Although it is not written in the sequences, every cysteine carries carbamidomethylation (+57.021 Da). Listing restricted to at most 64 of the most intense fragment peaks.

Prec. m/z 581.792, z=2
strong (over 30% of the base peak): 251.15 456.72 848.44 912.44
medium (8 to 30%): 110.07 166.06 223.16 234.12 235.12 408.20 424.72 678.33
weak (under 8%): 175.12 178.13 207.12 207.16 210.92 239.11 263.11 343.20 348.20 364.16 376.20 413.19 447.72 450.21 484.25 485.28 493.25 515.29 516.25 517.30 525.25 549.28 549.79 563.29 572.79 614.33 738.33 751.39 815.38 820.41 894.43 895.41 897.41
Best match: LHPHEVM(ox)QR
Conf.: confident
Runners-up: none close
Explained intensity: 82%
From protein: E3 ubiquitin-protein ligase Arkadia (RNF111, Q6ZNA4)
Organism: Homo sapiens
Observed mass: 1161.569 Da
Order taken from the database: M7-Q8
Interpreted peaks:
* 110.07 = H immonium
* 175.12 = y1
* 207.12 = internal-HP-28
* 223.16 = a2
* 235.12 = internal-HP
* 251.15 = b2
* 348.20 = b3
* 364.16 = internal-PHE
* 376.20 = y6-64^2
* 408.20 = y6^2
* 424.72 = y7-64^2
* 447.72 = y7-18^2
* 450.21 = y3
* 456.72 = y7^2
* 485.28 = y4-64
* 493.25 = y8-64^2
* 516.25 = y8-18^2
* 525.25 = y8^2
* 549.28 = y4
* 549.79 = precursor-64^2
* 572.79 = precursor-18^2
* 614.33 = y5-64
* 678.33 = y5
* 738.33 = internal-PHEVM(ox)Q
* 751.39 = y6-64
* 815.38 = y6
* 848.44 = y7-64
* 894.43 = y7-18
* 895.41 = y7-17
* 912.44 = y7

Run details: The sample derives from Homo sapiens. Sample conditions: strain: U2OS; material: cells; method: Q Exactive HF; fraction: F3. Digestion of the proteins employed trypsin. Peptides were fragmented with HCD.